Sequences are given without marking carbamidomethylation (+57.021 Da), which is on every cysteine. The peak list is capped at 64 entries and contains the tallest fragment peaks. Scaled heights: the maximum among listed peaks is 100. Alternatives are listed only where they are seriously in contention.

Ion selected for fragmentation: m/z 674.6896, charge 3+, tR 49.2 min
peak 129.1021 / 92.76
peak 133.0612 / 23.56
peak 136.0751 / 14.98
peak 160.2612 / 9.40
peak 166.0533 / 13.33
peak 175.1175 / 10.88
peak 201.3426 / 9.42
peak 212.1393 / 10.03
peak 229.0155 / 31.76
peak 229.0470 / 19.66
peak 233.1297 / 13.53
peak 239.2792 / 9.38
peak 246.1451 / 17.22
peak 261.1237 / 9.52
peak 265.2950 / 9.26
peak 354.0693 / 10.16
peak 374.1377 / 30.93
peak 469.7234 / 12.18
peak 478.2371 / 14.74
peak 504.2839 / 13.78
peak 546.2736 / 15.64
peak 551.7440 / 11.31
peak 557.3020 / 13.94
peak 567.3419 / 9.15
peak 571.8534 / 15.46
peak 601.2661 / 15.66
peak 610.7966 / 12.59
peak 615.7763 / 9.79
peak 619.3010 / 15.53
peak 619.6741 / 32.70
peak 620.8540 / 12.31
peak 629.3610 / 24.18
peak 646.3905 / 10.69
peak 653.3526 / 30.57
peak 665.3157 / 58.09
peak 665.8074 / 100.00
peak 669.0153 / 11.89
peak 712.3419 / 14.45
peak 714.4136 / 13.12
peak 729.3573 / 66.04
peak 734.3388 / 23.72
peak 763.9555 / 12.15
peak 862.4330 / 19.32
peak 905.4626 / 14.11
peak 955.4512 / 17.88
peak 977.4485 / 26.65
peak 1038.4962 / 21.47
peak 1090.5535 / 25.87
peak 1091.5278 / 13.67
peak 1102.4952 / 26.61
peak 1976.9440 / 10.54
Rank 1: KRLIGRRFDDAVVQSDM(ox)
Confidence: 0.90
Theoretical neutral mass: 2021.0476 Da
Mass error: -0.3 ppm
Backbone bonds with an ion: 5 of 16
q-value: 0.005
Organism: Homo sapiens
Residues the ladder does not order: K1-D9, A11-V12, Q14-D16
Annotated peaks: 166.0533: y_1 +M(ox), 571.8534: b_9++, 629.3610: b_10++ +D, 714.4136: b_12++ +AV, 763.9555: b_13++ +V, 620.8540: b_10-NH3++, 653.3526: prec-CH4SO+++, 669.0153: prec-NH3+++

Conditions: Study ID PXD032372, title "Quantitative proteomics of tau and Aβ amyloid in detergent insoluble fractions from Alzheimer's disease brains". Organism of origin: Homo sapiens. Recorded for this sample: material: frontal cortex; clinical group: Alzheimer's disease. Protease: Lys-N. Fragmentation by HCD; spectra measured on Orbitrap Eclipse.